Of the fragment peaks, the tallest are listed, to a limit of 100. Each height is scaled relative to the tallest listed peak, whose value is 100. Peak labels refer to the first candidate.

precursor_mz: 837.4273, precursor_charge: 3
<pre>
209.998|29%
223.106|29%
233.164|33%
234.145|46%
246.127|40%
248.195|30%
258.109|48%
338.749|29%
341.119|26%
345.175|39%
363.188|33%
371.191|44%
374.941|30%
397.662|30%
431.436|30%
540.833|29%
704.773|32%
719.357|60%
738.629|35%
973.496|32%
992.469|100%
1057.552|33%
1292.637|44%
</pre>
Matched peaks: 234.145 y2 +SK, 363.188 y3 +E, 719.357 y6 +QEV, 992.469 y8 +C(cam)L, 1292.637 b11, 345.175 y3-18, 371.191 EQI internal
Interpretation: LKEQILSYDSDLLC(cam)LQEVESK
Posterior probability: 0.90
Modified residues: carbamidomethylation on C14
Calculated mass: 2509.2622 Da
Precursor mass error: -0.8 ppm

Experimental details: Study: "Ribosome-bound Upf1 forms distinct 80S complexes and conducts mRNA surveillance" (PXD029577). Source species: Saccharomyces cerevisiae. The enzyme used for digestion was trypsin.